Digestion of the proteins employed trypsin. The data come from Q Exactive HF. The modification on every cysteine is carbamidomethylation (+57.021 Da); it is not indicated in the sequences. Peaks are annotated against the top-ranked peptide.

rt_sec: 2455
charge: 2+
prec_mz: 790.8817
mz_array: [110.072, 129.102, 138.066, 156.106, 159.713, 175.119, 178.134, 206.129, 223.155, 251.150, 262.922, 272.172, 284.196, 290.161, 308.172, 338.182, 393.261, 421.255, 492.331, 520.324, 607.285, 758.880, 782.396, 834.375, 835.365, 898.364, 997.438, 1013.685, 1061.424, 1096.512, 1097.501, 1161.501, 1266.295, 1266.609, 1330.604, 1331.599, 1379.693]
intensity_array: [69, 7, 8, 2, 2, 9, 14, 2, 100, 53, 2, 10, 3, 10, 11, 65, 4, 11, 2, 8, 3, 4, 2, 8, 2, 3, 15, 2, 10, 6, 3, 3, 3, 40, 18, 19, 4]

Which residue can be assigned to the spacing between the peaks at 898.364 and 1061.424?
The gap comes to 163.060. The residue that fits is tyrosine (Y), residue mass 163.063.

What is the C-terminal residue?
R, that is, arginine.

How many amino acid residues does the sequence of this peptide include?
14 residues long.

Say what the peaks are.
y1 +R 175.12
y2 +Y 338.18
y5 +GPD 607.29
y8 +SGM[Oxidation] 898.36
y9 +Y 1061.42
y12 +GLV 1330.60
b2 +HI 251.15
b3 +G 308.17
b4 +L 421.26
b5 +V 520.32
y8-CH4SO 834.38
y9-CH4SO 997.44
y10-CH4SO 1096.51
y12-CH4SO 1266.61
y13-CH4SO 1379.69
b3-H2O 290.16
a2 223.16
a4 393.26
a5 492.33
precursor-CH4SO++ 758.88
internal IGL 284.20
imm H 110.07
y12 isotope 1331.60

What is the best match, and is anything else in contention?
HIGLVYSGM[Oxidation]GPDYR
Assignment confidence: 99%
Other contenders: nothing close

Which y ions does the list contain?
y1, y2, y5, y8, y9 and y12.